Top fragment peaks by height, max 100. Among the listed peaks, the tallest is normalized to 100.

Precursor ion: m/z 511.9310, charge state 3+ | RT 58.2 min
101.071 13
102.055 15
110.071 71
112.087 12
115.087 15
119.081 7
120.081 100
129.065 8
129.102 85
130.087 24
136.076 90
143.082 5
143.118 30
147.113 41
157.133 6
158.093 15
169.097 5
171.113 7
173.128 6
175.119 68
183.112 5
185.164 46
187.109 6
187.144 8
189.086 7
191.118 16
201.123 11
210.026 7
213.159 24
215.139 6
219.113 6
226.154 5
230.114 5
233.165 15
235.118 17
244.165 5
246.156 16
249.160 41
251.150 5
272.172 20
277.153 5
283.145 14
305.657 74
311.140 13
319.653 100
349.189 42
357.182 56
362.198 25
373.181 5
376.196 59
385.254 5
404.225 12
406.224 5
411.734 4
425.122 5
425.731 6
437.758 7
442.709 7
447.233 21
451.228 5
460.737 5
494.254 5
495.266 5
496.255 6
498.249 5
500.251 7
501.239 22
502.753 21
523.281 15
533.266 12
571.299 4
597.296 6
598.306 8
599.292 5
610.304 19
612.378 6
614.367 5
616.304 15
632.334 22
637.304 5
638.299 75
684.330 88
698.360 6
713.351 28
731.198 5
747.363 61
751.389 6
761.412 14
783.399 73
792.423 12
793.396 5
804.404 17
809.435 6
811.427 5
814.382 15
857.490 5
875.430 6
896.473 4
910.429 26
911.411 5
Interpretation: TRENHLVSTFSSR - high
Mods: none
Chemical formula: C64H104N22O22
Calculated mass: 1532.7696 Da
Mass error: +1.1 ppm
Source protein: Patatin-like phospholipase domain-containing protein 4 (PNPLA4, P41247)
Position in protein: 120-132
Organism: Homo sapiens
Labelled peaks: imm(E) 102.055; imm(H) 110.071; imm(R-NH3) 112.087; imm(F) 120.081; y1-NH3+ 158.093; y1+ 175.119; b5-NH3++ 311.140; b5++ 319.653; y3+ 349.189; b6++ 376.196; b7++ 425.731; b8-NH3++ 460.737; y4+ 496.255; b4+ 501.239; y5+ 597.296; a5+ 610.304; b5+ 638.299; y6+ 684.330; b6+ 751.389; y7+ 783.399; y8+ 896.473

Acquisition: Sample source (organism): Homo sapiens. Recorded for this sample: strain: primary erythroid progenitor (CFU-E) cells; material: whole cell lysate; clinical group: healthy donor; treatment: unstimulated, growth factor deprived; method: label-free LC-MS/MS, Q Exactive. Protease used: trypsin. Fragmentation technique: HCD.